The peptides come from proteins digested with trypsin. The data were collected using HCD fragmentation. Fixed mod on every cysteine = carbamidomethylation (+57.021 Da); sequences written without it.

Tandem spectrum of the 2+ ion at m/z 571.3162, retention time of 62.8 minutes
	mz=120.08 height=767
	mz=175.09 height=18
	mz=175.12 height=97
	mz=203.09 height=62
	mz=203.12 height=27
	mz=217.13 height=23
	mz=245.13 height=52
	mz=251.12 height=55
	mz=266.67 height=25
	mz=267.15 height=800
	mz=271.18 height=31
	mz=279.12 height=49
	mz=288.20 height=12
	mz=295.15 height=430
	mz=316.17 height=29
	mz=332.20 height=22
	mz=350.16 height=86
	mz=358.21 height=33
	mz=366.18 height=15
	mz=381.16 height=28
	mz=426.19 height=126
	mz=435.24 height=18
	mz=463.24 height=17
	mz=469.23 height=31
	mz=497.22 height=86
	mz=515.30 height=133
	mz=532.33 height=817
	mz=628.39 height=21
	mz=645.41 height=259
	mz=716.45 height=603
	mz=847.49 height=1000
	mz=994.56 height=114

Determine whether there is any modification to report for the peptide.
No.

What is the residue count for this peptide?
Its length is 9 residues.

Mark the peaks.
847.49 → y7
532.33 → y4
267.15 → a2
120.08 → F immonium
716.45 → y6
295.15 → b2
645.41 → y5
515.30 → y4-NH3
426.19 → b3
994.56 → y8
175.12 → y1
497.22 → b4
350.16 → internal FMA
203.09 → internal MA
251.12 → internal FM-CO
245.13 → internal PF
279.12 → internal FM
358.21 → internal IPF
271.18 → y2-NH3
469.23 → a4
316.17 → internal MAI
266.67 → y4^2+
217.13 → internal PF-CO
628.39 → y5-NH3
175.09 → internal MA-CO
463.24 → internal FMAI
288.20 → y2

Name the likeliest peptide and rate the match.
FFMAIPFIR, 0.99

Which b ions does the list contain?
b2, b3 and b4.